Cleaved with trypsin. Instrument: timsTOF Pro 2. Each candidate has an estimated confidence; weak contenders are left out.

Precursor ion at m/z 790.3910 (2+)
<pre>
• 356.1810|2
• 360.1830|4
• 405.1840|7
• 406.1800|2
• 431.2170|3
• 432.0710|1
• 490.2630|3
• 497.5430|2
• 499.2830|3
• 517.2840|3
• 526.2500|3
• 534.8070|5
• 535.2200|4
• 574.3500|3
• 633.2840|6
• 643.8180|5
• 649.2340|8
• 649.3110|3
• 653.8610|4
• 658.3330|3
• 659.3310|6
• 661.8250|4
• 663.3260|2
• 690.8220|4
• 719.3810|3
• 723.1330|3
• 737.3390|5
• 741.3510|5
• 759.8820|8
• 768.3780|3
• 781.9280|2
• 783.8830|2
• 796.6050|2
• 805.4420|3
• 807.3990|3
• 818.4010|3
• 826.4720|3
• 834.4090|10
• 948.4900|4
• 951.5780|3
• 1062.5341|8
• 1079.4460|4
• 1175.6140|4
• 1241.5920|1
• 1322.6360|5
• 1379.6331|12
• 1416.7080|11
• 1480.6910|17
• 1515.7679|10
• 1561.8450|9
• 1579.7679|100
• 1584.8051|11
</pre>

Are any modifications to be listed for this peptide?
Yes. To be listed: oxidation on M4.

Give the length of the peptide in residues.
Residue count: 14.

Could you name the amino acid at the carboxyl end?
Arginine, R.

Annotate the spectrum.
* 719.3810 = y6
* 834.4090 = y7 +D
* 1062.5341 = y9 +DL
* 1175.6140 = y10 +I
* 1322.6360 = y11 +M(+15.99)
* 661.8250 = y11^2
* 1379.6331 = y12 +G
* 1480.6910 = y13 +T
* 405.1840 = b4
* 633.2840 = b6 +ID
* 1416.7080 = y13-CH4SO

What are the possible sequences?
VTGM(+15.99)IDLDTSKNNR
How sure: 99%
Competing matches: none close

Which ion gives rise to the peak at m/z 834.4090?
m/z 834.4090 is y7: the last 7 residues (DTSKNNR), charge 1+.

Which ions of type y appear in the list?
y6, y7, y9, y10, y11, y12 and y13.

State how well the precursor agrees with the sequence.
The error is +0.2 ppm relative to the theoretical m/z of 790.3909.

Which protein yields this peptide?
Oxysterol-binding protein-related protein 2 (OSBPL2, Q9H1P3), residues 30 to 43.